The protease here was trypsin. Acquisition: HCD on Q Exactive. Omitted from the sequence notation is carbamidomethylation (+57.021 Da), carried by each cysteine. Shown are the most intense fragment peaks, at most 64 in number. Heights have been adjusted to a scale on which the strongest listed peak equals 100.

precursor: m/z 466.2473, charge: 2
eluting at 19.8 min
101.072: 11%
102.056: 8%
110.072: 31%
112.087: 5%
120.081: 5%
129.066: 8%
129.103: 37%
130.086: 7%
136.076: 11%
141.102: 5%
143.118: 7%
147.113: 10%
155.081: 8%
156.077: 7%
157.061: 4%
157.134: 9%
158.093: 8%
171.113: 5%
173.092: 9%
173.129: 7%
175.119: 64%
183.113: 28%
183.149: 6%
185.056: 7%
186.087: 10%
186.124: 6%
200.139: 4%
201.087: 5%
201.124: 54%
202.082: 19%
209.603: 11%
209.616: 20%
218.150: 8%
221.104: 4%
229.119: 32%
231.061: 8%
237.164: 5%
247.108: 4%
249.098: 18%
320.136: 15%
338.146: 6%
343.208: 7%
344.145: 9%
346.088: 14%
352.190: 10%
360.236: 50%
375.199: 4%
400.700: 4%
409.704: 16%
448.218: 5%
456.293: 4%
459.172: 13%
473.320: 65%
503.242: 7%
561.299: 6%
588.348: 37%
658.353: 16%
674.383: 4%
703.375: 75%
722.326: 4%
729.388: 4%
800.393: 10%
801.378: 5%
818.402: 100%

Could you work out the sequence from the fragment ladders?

The neutral mass calculated from the precursor m/z 466.2473 and charge 2+ is 930.480 Da.

y ladder as read from the C-terminus, with water plus a proton (19.018) as the base:
y1 175.119: +156.101 = R
y3 360.236: +185.117 = a gap consistent with G + K
y4 473.320: +113.084 = L/I
y5 588.348: +115.028 = D
y6 703.375: +115.027 = D
y7 818.402: +115.027 = D
Taking the last y ion from MH+ leaves 113.09 = L/I

Starting from a proton (1.007), the b series reads from the N-terminus:
b2 229.119: +228.112 = a gap consistent with D + L/I, or E + V, or M + P
b3 344.145: +115.026 = D
b4 459.172: +115.027 = D

So far the sequence reads LDDDL<gap 185.117>R, with masses in place of the unread parts. Leu and Ile weigh the same, so both are written L.

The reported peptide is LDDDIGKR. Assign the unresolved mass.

Gap 185.117 -> GK (185.116)
Peptide mass: 930.477 Da (calculated).

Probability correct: 99%
Fragment annotation:
112.087	imm R-NH3
143.118	internal IG-CO
158.093	y1-NH3
171.113	internal IG
175.119	y1
186.124	internal GK
201.124	a2
229.119	b2
231.061	internal DD
237.164	y4++
343.208	y3-NH3
344.145	b3
346.088	internal DDD
352.190	y6++
360.236	y3
400.700	y7-H2O++
409.704	y7++
456.293	y4-NH3
459.172	b4
473.320	y4
588.348	y5
703.375	y6
800.393	y7-H2O
801.378	y7-NH3
818.402	y7